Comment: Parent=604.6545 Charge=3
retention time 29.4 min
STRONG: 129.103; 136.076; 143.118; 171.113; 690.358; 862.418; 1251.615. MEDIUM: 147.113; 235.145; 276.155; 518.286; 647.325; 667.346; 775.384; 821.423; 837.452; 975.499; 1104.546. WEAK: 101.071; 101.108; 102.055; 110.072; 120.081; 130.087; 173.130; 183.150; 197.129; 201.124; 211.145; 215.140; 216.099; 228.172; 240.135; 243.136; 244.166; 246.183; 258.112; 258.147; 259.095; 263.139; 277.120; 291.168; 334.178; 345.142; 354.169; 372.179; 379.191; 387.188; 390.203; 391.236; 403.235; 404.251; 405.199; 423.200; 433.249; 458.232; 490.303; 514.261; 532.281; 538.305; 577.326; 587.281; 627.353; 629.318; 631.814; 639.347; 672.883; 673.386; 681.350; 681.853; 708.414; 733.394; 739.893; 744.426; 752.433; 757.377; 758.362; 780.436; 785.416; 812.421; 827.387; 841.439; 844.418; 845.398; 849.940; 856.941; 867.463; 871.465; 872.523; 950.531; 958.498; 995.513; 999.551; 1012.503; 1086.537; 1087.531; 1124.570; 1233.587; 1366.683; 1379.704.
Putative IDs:
- AVYVKFEISQELEEK (confidence 0.99)
Formula: C83H130N18O27; Calculated mass: 1810.9353 Da; Precursor error: +3.5 ppm; Matched intensity: 84%; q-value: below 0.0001; Source protein: Large ribosomal subunit protein eL8 (rpl7ae, P62426); Neutral mass: 1810.942 Da; Order taken from the database: A1-V2
Peak identities: imm(Q) = 101.071, imm(K) = 101.108, imm(E) = 102.055, imm(F) = 120.081, y1-H2O = 129.103, y1-NH3 = 130.087, imm(Y) = 136.076, a2 = 143.118, y1 = 147.113, b2 = 171.113, internal-IS-CO = 173.130, internal-IS = 201.124, internal-EI-CO = 215.140, internal-SQ = 216.099, internal-VK = 228.172, internal-VY-CO = 235.145, internal-EI = 243.136, y2-H2O = 258.147, internal-EE = 259.095, internal-VY = 263.139, y2 = 276.155, internal-FE = 277.120, b3 = 334.178, internal-SQE = 345.142, internal-ELE-H2O = 354.169, internal-ELE = 372.179, y6-H2O++ = 379.191, y3-H2O = 387.188, internal-FEI = 390.203, internal-YVK = 391.236, y3 = 405.199, y7-NH3++ = 423.200, b4 = 433.249, internal-VYVK = 490.303, y4 = 518.286, internal-YVKF = 538.305, y5-H2O = 629.318, y5 = 647.325, y11-H2O++ = 681.350, y11++ = 690.358, b6 = 708.414, y12++ = 739.893, y6-H2O = 757.377, y6-NH3 = 758.362, y6 = 775.384, y13-H2O++ = 812.421, y13++ = 821.423, b7 = 837.452, y7-NH3 = 845.398, y7 = 862.418, b8 = 950.531, y8 = 975.499, y9-H2O = 1086.537, y9-H2O 13C = 1087.531, y9 = 1104.546, y10 = 1251.615, y11 = 1379.704

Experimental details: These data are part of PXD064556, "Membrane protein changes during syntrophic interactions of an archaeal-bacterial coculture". Species in the dataset: Nitratidesulfovibrio vulgaris str. Hildenborough and Methanococcus maripaludis S2. Conditions of this sample: treatment: monoculture; material: whole cells; medium: CCMA medium, anaerobic, 37 °C; time: stationary phase. Digested with trypsin. Instrument used: Orbitrap Exploris 480. Fragmentation used: HCD.